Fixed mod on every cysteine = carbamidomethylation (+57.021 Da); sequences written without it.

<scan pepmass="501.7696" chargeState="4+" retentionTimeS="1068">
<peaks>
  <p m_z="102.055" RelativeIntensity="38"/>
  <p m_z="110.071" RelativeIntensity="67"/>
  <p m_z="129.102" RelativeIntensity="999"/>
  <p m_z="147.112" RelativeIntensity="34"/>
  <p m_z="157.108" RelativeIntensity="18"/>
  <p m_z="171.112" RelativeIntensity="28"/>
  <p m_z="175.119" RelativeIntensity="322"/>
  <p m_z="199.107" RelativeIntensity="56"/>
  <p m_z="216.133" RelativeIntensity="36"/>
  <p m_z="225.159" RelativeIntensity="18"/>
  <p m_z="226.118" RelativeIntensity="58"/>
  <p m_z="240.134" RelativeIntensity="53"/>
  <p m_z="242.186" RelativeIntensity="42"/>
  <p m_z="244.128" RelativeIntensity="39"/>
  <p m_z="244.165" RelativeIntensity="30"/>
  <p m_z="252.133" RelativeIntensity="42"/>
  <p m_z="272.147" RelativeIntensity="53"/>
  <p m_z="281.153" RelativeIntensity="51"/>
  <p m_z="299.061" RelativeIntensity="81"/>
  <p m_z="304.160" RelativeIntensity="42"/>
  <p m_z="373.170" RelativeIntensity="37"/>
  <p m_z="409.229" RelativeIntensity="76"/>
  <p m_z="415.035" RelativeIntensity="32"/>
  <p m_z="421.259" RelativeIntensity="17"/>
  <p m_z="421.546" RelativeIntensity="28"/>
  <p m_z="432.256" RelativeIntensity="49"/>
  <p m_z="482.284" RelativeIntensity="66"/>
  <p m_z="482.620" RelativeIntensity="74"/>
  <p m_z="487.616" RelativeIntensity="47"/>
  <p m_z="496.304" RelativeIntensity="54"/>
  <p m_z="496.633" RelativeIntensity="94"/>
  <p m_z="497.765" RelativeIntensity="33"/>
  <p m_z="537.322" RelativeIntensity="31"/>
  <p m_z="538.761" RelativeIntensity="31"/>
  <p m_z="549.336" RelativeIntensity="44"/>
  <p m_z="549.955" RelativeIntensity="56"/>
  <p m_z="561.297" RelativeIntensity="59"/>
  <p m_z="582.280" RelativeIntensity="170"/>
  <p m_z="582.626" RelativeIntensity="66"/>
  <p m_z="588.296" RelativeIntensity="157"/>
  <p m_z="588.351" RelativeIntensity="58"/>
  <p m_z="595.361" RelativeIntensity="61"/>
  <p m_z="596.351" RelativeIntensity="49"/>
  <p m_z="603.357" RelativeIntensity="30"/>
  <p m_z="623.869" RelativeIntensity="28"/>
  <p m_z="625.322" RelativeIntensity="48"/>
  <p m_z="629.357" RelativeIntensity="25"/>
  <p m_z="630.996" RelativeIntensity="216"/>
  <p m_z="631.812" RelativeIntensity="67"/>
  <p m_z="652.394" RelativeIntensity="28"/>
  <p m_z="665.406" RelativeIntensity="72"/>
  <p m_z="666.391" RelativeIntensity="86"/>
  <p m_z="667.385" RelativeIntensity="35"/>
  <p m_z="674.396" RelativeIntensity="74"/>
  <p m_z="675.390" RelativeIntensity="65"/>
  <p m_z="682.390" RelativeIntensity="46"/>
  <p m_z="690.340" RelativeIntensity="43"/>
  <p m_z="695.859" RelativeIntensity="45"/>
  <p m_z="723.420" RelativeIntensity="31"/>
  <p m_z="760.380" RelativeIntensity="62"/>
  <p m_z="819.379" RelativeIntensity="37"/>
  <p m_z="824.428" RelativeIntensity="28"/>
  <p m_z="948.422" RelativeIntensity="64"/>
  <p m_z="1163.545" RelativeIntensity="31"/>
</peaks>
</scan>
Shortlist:
1) LKDKEKVSKEEEEKER	firm, 99%
Modified residues: none | Chemical formula: C84H146N24O32 | Precursor error: -2.1 ppm | Intensity explained: 38% | Source protein: Ribonucleoside-diphosphate reductase large subunit (RRM1, P23921) | Taxon: Homo sapiens | Observed mass: 2003.049 Da
Labelled peaks:
  102.055 imm. E
  157.108 y1-H2O
  175.119 y1
  225.159 b2-NH3
  242.186 b2
  272.147 y4-H2O^2
  281.153 y4^2
  304.160 y2
  373.170 internal DKE
  421.259 b7^2
  421.546 y10^3
  432.256 y3
  538.761 y8^2
  549.955 y13^3
  561.297 y4
  582.280 y9^2
  588.296 y14^3
  630.996 y15^3
  631.812 y10^2
  690.340 y5
  695.859 y11^2
  760.380 y12^2
  819.379 y6
  824.428 y13^2
  948.422 y7
  1163.545 y9

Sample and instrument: The biological source of the sample is Homo sapiens. Protein digestion was performed with trypsin. Fragmentation = HCD.